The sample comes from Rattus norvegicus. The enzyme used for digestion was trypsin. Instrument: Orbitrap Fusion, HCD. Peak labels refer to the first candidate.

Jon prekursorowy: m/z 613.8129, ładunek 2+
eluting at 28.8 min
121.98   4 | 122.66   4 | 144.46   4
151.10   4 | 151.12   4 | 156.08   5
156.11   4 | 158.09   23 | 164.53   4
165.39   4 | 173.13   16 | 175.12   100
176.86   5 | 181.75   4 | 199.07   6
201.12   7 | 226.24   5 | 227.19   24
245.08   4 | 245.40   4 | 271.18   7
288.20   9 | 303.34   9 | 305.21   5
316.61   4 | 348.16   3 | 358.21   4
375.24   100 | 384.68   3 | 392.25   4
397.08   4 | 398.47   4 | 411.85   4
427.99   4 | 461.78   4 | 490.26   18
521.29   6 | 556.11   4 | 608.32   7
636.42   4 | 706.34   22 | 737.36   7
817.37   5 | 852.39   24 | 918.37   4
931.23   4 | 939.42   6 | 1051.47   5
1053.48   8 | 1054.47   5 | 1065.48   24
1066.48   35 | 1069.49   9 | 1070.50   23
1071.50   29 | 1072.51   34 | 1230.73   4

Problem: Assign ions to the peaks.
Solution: 175.12 y1 +R | 288.20 y2 +I | 375.24 y3 +S | 490.26 y4 +D | 706.34 y6 +SE | 392.25 b1 +[TMTpro]-S | 521.29 b2 +E | 608.32 b3 +S | 737.36 b4 +E | 852.39 b5 +D | 939.42 b6 +S | 158.09 y1-NH3 | 271.18 y2-NH3 | 358.21 y3-NH3 | 817.37 y7-H2O | 173.13 internal SI-CO | 201.12 internal SI | 245.08 internal ED | 305.21 intact tag

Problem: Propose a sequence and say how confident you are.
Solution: [TMTpro]-SESEDSIR (secure, 99%)

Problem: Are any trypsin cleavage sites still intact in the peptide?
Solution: No missed sites.